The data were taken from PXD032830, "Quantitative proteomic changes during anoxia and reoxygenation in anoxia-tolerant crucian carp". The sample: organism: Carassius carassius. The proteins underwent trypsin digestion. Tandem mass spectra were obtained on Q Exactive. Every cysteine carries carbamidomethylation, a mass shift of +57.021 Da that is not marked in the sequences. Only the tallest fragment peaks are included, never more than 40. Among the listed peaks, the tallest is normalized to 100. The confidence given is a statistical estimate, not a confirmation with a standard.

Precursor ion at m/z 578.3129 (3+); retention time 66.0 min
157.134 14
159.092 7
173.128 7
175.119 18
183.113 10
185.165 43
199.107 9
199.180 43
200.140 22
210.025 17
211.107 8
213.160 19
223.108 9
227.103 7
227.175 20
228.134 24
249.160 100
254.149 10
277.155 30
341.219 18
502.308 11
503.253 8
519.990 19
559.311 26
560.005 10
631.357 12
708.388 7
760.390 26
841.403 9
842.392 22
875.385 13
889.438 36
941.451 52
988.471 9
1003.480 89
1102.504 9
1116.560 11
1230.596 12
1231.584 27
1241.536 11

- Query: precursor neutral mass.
  1731.917 Da, which is the difference m/z − 1.00728 multiplied by 3.

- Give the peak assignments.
  249.160 a2, 277.155 b2, 341.219 internal-LIN, 502.308 y4, 631.357 y5, 760.390 y6, 889.438 y7, 1003.480 y8, 1116.560 y9, 1230.596 y10

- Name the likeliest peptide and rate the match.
  YLLINLNEEEQARK
Confidence: almost certain, 99%

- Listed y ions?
  y4, y5, y6, y7, y8, y9 and y10.

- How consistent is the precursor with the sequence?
  Error +0.8 ppm vs. calculated m/z 578.3125.

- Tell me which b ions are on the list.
  b2.